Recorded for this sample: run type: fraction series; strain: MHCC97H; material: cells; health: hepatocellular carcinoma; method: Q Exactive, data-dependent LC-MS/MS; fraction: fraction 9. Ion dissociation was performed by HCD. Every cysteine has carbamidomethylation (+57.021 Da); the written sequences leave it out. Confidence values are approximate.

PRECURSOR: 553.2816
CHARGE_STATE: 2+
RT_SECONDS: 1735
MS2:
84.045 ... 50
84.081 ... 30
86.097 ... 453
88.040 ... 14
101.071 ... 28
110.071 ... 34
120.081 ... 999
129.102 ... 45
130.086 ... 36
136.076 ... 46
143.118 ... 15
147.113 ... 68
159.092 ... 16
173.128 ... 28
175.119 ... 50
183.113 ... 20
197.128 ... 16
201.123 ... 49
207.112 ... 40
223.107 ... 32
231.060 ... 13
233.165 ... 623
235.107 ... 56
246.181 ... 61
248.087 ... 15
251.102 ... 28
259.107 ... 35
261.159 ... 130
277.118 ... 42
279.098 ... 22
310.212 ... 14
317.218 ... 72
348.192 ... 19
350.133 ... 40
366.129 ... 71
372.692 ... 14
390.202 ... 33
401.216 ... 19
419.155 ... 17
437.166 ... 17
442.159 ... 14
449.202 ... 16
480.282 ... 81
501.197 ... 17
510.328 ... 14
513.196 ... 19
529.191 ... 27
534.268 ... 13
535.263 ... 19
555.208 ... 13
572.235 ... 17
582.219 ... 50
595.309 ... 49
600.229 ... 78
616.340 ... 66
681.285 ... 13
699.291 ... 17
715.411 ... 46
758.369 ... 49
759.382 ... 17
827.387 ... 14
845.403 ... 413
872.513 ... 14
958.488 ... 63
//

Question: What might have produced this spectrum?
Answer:
1) FLSYDYAVK (99%)

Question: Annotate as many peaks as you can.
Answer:
120.081 immonium F
233.165 a2
86.097 immonium L/I
845.403 y7
261.159 b2
480.282 y4
317.218 y3
366.129 int SYD
147.113 y1
958.488 y8
246.181 y2
235.107 int YA
758.369 y6
595.309 y5
201.123 int LS
136.076 immonium Y
129.102 y1-H2O
207.112 int YA-CO
350.133 int DYA
130.086 y1-NH3
223.107 int SY-CO
84.081 immonium K-NH3
173.128 int LS-CO
251.102 int SY
529.191 int SYDY
279.098 int YD
183.113 int LS-H2O
348.192 b3
513.196 int YDYA
449.202 int DYAV
88.040 immonium D
827.387 y7-H2O
442.159 int YDY

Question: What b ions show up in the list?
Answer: b2 and b3.